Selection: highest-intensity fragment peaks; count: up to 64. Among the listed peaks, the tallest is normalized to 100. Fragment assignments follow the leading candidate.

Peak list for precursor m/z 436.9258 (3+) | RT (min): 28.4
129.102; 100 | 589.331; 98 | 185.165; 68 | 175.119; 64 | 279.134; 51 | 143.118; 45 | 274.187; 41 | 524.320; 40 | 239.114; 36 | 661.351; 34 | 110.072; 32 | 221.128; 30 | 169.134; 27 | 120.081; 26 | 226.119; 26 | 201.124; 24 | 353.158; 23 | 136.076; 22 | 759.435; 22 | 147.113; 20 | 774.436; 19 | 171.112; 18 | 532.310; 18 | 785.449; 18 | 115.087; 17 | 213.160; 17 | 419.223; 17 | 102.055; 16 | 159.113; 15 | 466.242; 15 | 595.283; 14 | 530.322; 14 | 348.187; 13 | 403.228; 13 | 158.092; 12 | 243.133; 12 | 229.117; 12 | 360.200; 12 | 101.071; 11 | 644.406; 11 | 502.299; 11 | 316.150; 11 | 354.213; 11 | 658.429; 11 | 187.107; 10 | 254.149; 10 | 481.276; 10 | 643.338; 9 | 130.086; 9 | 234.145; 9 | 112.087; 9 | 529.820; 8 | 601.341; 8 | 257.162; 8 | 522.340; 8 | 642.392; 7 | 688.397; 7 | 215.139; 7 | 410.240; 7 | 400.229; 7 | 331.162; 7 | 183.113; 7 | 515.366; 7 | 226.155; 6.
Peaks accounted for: y1+ +R = 175.12 | y2+ +V = 274.19 | y3+ +E = 403.23 | y4+ +V = 502.30 | y5+ +S = 589.33 | y6+ +V = 688.40 | y7+ +P = 785.45 | b2+ +AV = 171.11 | b5+ +KPQ = 524.32 | y1-NH3+ = 158.09 | y2-NH3+ = 257.16 | b5-NH3++ = 254.15 | a2+ = 143.12 | internal-SVE = 316.15 | internal-KPQ = 354.21 | imm(Q) = 101.07 | imm(E) = 102.06 | imm(R-NH3) = 112.09
Candidates:
- AVKPQPVSVEVR, high, 99%
Theoretical neutral mass: 1307.7561 Da
Mass error: -0.4 ppm
Share of listed intensity explained: 33%
Backbone bonds with an ion: 8 of 11
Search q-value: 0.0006
Peptide ends: one end was not made by the enzyme

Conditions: Proteolysis: trypsin. Spectra from Q Exactive, fragmentation method HCD.